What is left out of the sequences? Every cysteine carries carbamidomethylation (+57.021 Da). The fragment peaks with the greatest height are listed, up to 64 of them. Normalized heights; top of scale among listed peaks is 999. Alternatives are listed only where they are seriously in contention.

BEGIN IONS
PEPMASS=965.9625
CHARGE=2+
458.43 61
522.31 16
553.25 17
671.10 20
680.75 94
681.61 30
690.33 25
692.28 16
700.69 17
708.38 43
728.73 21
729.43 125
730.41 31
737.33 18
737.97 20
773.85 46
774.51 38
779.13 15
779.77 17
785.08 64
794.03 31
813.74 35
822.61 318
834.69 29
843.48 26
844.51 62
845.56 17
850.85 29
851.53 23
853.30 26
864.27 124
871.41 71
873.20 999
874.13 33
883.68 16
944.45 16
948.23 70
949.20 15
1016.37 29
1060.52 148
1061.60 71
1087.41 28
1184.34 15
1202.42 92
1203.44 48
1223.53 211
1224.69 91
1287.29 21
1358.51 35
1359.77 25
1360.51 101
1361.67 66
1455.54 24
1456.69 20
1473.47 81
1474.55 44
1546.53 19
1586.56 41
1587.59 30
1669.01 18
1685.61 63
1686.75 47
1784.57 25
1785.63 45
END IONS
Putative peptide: ADTPWHYSEDGVDLVVK (0.99)
PTMs: none
Elemental formula: C87H127N21O29
Calculated monoisotopic mass: 1929.9109 Da
Intensity explained: 80%
Cleavages seen: 12 of 16
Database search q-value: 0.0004
Source protein: Os08g0532900 protein (Os08g0532900, Q6YZD2)
Neutral mass: 1929.910 Da
Residues whose order the peaks leave open: A1-D2, S8-E9, G11-V12, V16-K17
Fragment ions: 458.43 (y4), 729.43 (y7), 844.51 (y8), 1060.52 (y10), 1223.53 (y11), 1360.51 (y12), 680.75 (y12²⁺), 773.85 (y13²⁺), 822.61 (y14²⁺), 873.20 (y15²⁺), 708.38 (b6), 871.41 (b7), 1087.41 (b9), 1202.42 (b10), 1358.51 (b12), 1473.47 (b13), 1586.56 (b14), 1685.61 (b15), 553.25 (b5-H2O), 690.33 (b6-H2O), 853.30 (b7-H2O), 1455.54 (b13-H2O), 864.27 (y15-H2O²⁺ or y15-NH3²⁺), 730.41 (y7 13C), 845.56 (y8 13C), 1061.60 (y10 13C), 1203.44 (b10 13C), 1224.69 (y11 13C), 1361.67 (y12 13C), 1456.69 (b13-H2O 13C), 1474.55 (b13 13C), 1587.59 (b14 13C), 1686.75 (b15 13C)

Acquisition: The sample analysed here came from Oryza sativa. Conditions of this sample: material: undifferentiated cultured cells; extract: tryptic digest. Digestion of the proteins employed trypsin. Recorded on LTQ Orbitrap. Low-resolution MS/MS; allow 0.5 m/z on fragment masses.